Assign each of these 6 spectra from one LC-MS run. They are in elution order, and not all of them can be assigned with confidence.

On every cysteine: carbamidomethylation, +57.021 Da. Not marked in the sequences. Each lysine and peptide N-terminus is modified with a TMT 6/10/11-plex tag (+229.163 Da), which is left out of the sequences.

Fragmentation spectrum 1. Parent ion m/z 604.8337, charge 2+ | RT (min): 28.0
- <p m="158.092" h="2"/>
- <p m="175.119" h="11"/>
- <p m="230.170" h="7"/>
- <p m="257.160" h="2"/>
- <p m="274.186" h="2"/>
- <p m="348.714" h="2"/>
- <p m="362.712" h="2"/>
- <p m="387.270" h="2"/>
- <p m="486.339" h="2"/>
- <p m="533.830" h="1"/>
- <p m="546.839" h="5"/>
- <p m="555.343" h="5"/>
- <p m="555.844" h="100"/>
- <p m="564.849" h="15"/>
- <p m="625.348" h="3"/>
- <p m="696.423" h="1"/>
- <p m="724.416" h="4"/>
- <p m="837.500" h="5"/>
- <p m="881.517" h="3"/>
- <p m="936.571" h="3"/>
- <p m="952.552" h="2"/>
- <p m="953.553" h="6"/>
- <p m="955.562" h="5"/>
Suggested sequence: PTQS[Phospho]VLVR - possible, 60%; or PT[Phospho]QSVLVR - possible, 40%
The site of the modification is ambiguous.
Fragment annotation, taking the likeliest candidate:
- <p m="158.092" h="2"/> = y1-NH3
- <p m="175.119" h="11"/> = y1
- <p m="230.170" h="7"/> = whole tag
- <p m="257.160" h="2"/> = y2-NH3
- <p m="274.186" h="2"/> = y2
- <p m="348.714" h="2"/> = none
- <p m="362.712" h="2"/> = none
- <p m="387.270" h="2"/> = y3
- <p m="486.339" h="2"/> = y4
- <p m="533.830" h="1"/> = none
- <p m="546.839" h="5"/> = none
- <p m="555.343" h="5"/> = none
- <p m="555.844" h="100"/> = prec-H3PO4++
- <p m="564.849" h="15"/> = none
- <p m="625.348" h="3"/> = b4-H3PO4
- <p m="696.423" h="1"/> = none
- <p m="724.416" h="4"/> = b5-H3PO4
- <p m="837.500" h="5"/> = b6-H3PO4
- <p m="881.517" h="3"/> = none
- <p m="936.571" h="3"/> = b7-H3PO4
- <p m="952.552" h="2"/> = none
- <p m="953.553" h="6"/> = none
- <p m="955.562" h="5"/> = none

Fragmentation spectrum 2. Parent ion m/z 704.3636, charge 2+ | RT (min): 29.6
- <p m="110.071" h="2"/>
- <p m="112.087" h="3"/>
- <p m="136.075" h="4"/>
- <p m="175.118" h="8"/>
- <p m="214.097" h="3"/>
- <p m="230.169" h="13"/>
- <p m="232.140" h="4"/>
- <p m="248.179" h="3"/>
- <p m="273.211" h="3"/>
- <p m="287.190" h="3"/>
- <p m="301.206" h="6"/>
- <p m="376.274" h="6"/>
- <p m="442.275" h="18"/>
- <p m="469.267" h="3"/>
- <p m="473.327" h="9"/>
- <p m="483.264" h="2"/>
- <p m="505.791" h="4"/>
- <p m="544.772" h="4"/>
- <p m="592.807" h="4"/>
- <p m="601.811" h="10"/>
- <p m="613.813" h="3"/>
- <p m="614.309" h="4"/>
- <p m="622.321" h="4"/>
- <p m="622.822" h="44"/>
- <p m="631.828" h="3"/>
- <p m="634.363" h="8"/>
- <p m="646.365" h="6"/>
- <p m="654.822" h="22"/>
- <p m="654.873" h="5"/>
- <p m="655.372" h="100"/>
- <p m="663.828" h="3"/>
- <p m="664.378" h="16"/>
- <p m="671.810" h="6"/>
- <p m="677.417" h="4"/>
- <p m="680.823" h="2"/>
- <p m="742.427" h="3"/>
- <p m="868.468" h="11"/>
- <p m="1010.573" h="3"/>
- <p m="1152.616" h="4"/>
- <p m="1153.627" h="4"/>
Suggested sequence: GPSTGLGS[Phospho]PLGR - probable, 90%
Fragment annotation:
- <p m="110.071" h="2"/> = none
- <p m="112.087" h="3"/> = immonium R-NH3
- <p m="136.075" h="4"/> = none
- <p m="175.118" h="8"/> = y1
- <p m="214.097" h="3"/> = none
- <p m="230.169" h="13"/> = whole tag
- <p m="232.140" h="4"/> = y2
- <p m="248.179" h="3"/> = none
- <p m="273.211" h="3"/> = none
- <p m="287.190" h="3"/> = b1
- <p m="301.206" h="6"/> = none
- <p m="376.274" h="6"/> = none
- <p m="442.275" h="18"/> = y4
- <p m="469.267" h="3"/> = none
- <p m="473.327" h="9"/> = none
- <p m="483.264" h="2"/> = none
- <p m="505.791" h="4"/> = none
- <p m="544.772" h="4"/> = none
- <p m="592.807" h="4"/> = none
- <p m="601.811" h="10"/> = none
- <p m="613.813" h="3"/> = none
- <p m="614.309" h="4"/> = none
- <p m="622.321" h="4"/> = none
- <p m="622.822" h="44"/> = none
- <p m="631.828" h="3"/> = none
- <p m="634.363" h="8"/> = none
- <p m="646.365" h="6"/> = none
- <p m="654.822" h="22"/> = none
- <p m="654.873" h="5"/> = none
- <p m="655.372" h="100"/> = prec-H3PO4++
- <p m="663.828" h="3"/> = none
- <p m="664.378" h="16"/> = none
- <p m="671.810" h="6"/> = none
- <p m="677.417" h="4"/> = none
- <p m="680.823" h="2"/> = none
- <p m="742.427" h="3"/> = b6
- <p m="868.468" h="11"/> = b8-H3PO4
- <p m="1010.573" h="3"/> = none
- <p m="1152.616" h="4"/> = none
- <p m="1153.627" h="4"/> = none

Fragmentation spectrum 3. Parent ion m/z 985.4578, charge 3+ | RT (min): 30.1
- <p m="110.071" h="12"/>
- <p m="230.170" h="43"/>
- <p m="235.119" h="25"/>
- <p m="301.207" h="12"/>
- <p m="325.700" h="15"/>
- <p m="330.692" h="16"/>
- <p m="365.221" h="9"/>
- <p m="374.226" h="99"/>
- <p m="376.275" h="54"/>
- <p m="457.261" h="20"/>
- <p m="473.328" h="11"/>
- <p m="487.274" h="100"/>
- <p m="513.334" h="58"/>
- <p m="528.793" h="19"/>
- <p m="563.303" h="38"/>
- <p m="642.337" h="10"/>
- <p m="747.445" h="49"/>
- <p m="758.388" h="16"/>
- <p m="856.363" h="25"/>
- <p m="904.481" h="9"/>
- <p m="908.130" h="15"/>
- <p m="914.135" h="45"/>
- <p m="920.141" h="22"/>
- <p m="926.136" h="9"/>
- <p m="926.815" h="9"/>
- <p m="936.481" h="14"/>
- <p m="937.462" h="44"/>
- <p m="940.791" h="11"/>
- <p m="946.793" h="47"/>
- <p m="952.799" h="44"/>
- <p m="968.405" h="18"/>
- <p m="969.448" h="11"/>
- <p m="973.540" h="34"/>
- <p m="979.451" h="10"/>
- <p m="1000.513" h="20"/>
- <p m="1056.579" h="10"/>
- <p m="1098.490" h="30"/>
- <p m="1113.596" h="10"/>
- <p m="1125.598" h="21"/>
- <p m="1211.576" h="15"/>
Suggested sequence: ASS[Phospho]SVDLEIQSEGTST[Phospho]PEPHHK - possible, 55%; or ASSS[Phospho]VDLEIQSEGTST[Phospho]PEPHHK - unlikely, 25%; or AS[Phospho]SSVDLEIQSEGTST[Phospho]PEPHHK - unlikely, 15%
The site of the modification is ambiguous.
Fragment annotation, taking the likeliest candidate:
- <p m="110.071" h="12"/> = immonium H
- <p m="230.170" h="43"/> = whole tag
- <p m="235.119" h="25"/> = int(PH)
- <p m="301.207" h="12"/> = b1
- <p m="325.700" h="15"/> = y3++
- <p m="330.692" h="16"/> = none
- <p m="365.221" h="9"/> = none
- <p m="374.226" h="99"/> = y4++
- <p m="376.275" h="54"/> = y1
- <p m="457.261" h="20"/> = b3-H3PO4
- <p m="473.328" h="11"/> = none
- <p m="487.274" h="100"/> = y6++
- <p m="513.334" h="58"/> = y2
- <p m="528.793" h="19"/> = y7-H3PO4++
- <p m="563.303" h="38"/> = none
- <p m="642.337" h="10"/> = none
- <p m="747.445" h="49"/> = y4
- <p m="758.388" h="16"/> = b6-H3PO4
- <p m="856.363" h="25"/> = b6
- <p m="904.481" h="9"/> = none
- <p m="908.130" h="15"/> = none
- <p m="914.135" h="45"/> = none
- <p m="920.141" h="22"/> = none
- <p m="926.136" h="9"/> = none
- <p m="926.815" h="9"/> = none
- <p m="936.481" h="14"/> = none
- <p m="937.462" h="44"/> = none
- <p m="940.791" h="11"/> = none
- <p m="946.793" h="47"/> = none
- <p m="952.799" h="44"/> = prec-H3PO4+++
- <p m="968.405" h="18"/> = none
- <p m="969.448" h="11"/> = b7
- <p m="973.540" h="34"/> = y6
- <p m="979.451" h="10"/> = prec-H2O+++
- <p m="1000.513" h="20"/> = b8-H3PO4
- <p m="1056.579" h="10"/> = y7-H3PO4
- <p m="1098.490" h="30"/> = b8
- <p m="1113.596" h="10"/> = b9-H3PO4
- <p m="1125.598" h="21"/> = none
- <p m="1211.576" h="15"/> = b9

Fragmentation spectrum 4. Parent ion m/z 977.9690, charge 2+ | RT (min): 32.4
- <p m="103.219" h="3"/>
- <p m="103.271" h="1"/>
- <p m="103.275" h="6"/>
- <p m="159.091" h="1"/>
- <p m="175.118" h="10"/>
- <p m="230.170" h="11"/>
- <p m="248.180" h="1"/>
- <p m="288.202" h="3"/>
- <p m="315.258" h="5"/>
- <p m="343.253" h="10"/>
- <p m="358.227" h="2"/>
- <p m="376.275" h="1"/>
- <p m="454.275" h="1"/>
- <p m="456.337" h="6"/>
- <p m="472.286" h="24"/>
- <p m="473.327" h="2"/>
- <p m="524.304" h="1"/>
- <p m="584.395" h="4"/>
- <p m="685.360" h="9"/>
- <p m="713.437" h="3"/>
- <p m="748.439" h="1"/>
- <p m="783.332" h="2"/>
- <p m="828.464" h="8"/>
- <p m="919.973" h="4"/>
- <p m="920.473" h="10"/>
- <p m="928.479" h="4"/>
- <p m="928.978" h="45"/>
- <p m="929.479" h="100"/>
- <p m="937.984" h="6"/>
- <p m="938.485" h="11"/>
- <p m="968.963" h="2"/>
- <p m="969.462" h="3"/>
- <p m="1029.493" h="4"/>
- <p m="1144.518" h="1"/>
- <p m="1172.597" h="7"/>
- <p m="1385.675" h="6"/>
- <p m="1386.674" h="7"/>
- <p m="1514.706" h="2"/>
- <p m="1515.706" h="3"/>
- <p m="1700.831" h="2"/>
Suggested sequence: ILQEDTQDSGS[Phospho]PSIR - probable, 95%
Fragment annotation:
- <p m="103.219" h="3"/> = none
- <p m="103.271" h="1"/> = none
- <p m="103.275" h="6"/> = none
- <p m="159.091" h="1"/> = none
- <p m="175.118" h="10"/> = y1
- <p m="230.170" h="11"/> = whole tag
- <p m="248.180" h="1"/> = none
- <p m="288.202" h="3"/> = y2
- <p m="315.258" h="5"/> = a1
- <p m="343.253" h="10"/> = b1
- <p m="358.227" h="2"/> = none
- <p m="376.275" h="1"/> = none
- <p m="454.275" h="1"/> = y4-H2O
- <p m="456.337" h="6"/> = b2
- <p m="472.286" h="24"/> = y4
- <p m="473.327" h="2"/> = none
- <p m="524.304" h="1"/> = none
- <p m="584.395" h="4"/> = b3
- <p m="685.360" h="9"/> = y7-H3PO4
- <p m="713.437" h="3"/> = b4
- <p m="748.439" h="1"/> = none
- <p m="783.332" h="2"/> = y7
- <p m="828.464" h="8"/> = b5
- <p m="919.973" h="4"/> = none
- <p m="920.473" h="10"/> = none
- <p m="928.479" h="4"/> = none
- <p m="928.978" h="45"/> = prec-H3PO4++
- <p m="929.479" h="100"/> = prec-H3PO4++ 13C
- <p m="937.984" h="6"/> = none
- <p m="938.485" h="11"/> = none
- <p m="968.963" h="2"/> = prec-H2O++
- <p m="969.462" h="3"/> = prec-NH3++
- <p m="1029.493" h="4"/> = y10-H3PO4
- <p m="1144.518" h="1"/> = y11-H3PO4
- <p m="1172.597" h="7"/> = b8
- <p m="1385.675" h="6"/> = b11-H3PO4
- <p m="1386.674" h="7"/> = b11-H3PO4 13C
- <p m="1514.706" h="2"/> = y14-H3PO4
- <p m="1515.706" h="3"/> = y14-H3PO4 13C
- <p m="1700.831" h="2"/> = none

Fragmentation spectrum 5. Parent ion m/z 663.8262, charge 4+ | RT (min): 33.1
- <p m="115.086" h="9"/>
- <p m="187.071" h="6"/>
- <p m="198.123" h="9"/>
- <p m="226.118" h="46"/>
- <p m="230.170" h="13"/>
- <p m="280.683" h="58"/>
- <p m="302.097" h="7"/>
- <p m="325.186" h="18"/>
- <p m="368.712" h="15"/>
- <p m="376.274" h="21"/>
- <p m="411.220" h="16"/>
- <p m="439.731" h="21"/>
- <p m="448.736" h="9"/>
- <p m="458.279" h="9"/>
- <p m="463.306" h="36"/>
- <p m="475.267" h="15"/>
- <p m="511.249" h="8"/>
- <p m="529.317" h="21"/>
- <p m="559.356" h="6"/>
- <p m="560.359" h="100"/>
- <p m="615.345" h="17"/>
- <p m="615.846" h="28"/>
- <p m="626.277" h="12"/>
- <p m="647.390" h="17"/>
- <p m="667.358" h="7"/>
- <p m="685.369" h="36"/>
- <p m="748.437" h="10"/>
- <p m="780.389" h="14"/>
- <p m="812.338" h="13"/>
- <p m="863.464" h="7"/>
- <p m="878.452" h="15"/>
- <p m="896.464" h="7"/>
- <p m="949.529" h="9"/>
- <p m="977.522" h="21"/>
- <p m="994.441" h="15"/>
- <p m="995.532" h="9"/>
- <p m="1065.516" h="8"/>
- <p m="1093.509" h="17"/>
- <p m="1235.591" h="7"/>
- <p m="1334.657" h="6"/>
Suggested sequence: VEASS[Phospho]PGGVPQVGEDADTSPSK - possible, 60%; or VEAS[Phospho]SPGGVPQVGEDADTSPSK - unlikely, 35%
The site of the modification is ambiguous.
Fragment annotation, taking the likeliest candidate:
- <p m="115.086" h="9"/> = none
- <p m="187.071" h="6"/> = int(GE)
- <p m="198.123" h="9"/> = int(PQ-CO)
- <p m="226.118" h="46"/> = int(PQ)
- <p m="230.170" h="13"/> = whole tag
- <p m="280.683" h="58"/> = y3++
- <p m="302.097" h="7"/> = int(GED)
- <p m="325.186" h="18"/> = int(VPQ)
- <p m="368.712" h="15"/> = none
- <p m="376.274" h="21"/> = y1
- <p m="411.220" h="16"/> = none
- <p m="439.731" h="21"/> = none
- <p m="448.736" h="9"/> = none
- <p m="458.279" h="9"/> = b2
- <p m="463.306" h="36"/> = y2
- <p m="475.267" h="15"/> = none
- <p m="511.249" h="8"/> = int(PQVGE)
- <p m="529.317" h="21"/> = b3
- <p m="559.356" h="6"/> = none
- <p m="560.359" h="100"/> = y3
- <p m="615.345" h="17"/> = none
- <p m="615.846" h="28"/> = none
- <p m="626.277" h="12"/> = int(PQVGED)
- <p m="647.390" h="17"/> = y4
- <p m="667.358" h="7"/> = none
- <p m="685.369" h="36"/> = b5-H3PO4
- <p m="748.437" h="10"/> = y5
- <p m="780.389" h="14"/> = y13++
- <p m="812.338" h="13"/> = none
- <p m="863.464" h="7"/> = y6
- <p m="878.452" h="15"/> = none
- <p m="896.464" h="7"/> = b8-H3PO4
- <p m="949.529" h="9"/> = none
- <p m="977.522" h="21"/> = none
- <p m="994.441" h="15"/> = b8
- <p m="995.532" h="9"/> = b9-H3PO4
- <p m="1065.516" h="8"/> = a9
- <p m="1093.509" h="17"/> = b9
- <p m="1235.591" h="7"/> = y10
- <p m="1334.657" h="6"/> = y11

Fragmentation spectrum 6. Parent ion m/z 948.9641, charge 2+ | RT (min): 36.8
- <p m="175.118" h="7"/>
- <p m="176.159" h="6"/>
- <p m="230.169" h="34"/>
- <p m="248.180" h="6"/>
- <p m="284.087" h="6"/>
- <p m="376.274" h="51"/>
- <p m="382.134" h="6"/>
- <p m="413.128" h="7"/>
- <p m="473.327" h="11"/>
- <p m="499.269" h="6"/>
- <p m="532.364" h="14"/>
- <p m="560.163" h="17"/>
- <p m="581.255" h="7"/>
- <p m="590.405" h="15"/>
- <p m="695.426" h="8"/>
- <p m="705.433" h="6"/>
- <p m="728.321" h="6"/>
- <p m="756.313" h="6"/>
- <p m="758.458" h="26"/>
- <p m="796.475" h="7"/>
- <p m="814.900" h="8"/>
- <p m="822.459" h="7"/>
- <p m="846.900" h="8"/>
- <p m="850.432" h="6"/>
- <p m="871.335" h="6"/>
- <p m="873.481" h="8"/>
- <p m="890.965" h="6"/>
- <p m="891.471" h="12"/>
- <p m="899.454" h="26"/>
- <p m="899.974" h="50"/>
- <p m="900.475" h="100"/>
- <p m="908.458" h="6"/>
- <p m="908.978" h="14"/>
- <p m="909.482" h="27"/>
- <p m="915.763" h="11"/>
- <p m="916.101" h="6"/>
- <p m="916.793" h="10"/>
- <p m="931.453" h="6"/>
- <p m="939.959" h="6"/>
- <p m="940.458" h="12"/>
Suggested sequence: SDSS[Phospho]TYEIDTIK - unlikely, 30%; or SDS[Phospho]STYEIDTIK - unlikely, 20%; or S[Phospho]DSSTYEIDTIK - unlikely, 20%; or SDSSTY[Phospho]EIDTIK - unlikely, 10%
The site of the modification is ambiguous.
Fragment annotation, taking the likeliest candidate:
- <p m="175.118" h="7"/> = none
- <p m="176.159" h="6"/> = none
- <p m="230.169" h="34"/> = whole tag
- <p m="248.180" h="6"/> = none
- <p m="284.087" h="6"/> = none
- <p m="376.274" h="51"/> = y1
- <p m="382.134" h="6"/> = none
- <p m="413.128" h="7"/> = none
- <p m="473.327" h="11"/> = none
- <p m="499.269" h="6"/> = none
- <p m="532.364" h="14"/> = none
- <p m="560.163" h="17"/> = none
- <p m="581.255" h="7"/> = none
- <p m="590.405" h="15"/> = y3
- <p m="695.426" h="8"/> = none
- <p m="705.433" h="6"/> = y4
- <p m="728.321" h="6"/> = none
- <p m="756.313" h="6"/> = none
- <p m="758.458" h="26"/> = none
- <p m="796.475" h="7"/> = none
- <p m="814.900" h="8"/> = none
- <p m="822.459" h="7"/> = none
- <p m="846.900" h="8"/> = none
- <p m="850.432" h="6"/> = none
- <p m="871.335" h="6"/> = none
- <p m="873.481" h="8"/> = none
- <p m="890.965" h="6"/> = none
- <p m="891.471" h="12"/> = none
- <p m="899.454" h="26"/> = none
- <p m="899.974" h="50"/> = prec-H3PO4++
- <p m="900.475" h="100"/> = prec-H3PO4++ 13C
- <p m="908.458" h="6"/> = none
- <p m="908.978" h="14"/> = none
- <p m="909.482" h="27"/> = none
- <p m="915.763" h="11"/> = none
- <p m="916.101" h="6"/> = none
- <p m="916.793" h="10"/> = none
- <p m="931.453" h="6"/> = none
- <p m="939.959" h="6"/> = prec-H2O++
- <p m="940.458" h="12"/> = prec-NH3++

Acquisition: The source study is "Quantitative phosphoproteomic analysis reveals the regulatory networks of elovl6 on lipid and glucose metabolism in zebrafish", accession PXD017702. Taxonomy: Danio rerio. Experimental condition: material: liver; extract: IMAC phosphopeptide enrichment; tmt mix: wild type and elovl6 knockout livers. Proteins were cut into peptides with trypsin. Setup: Q Exactive Plus, HCD.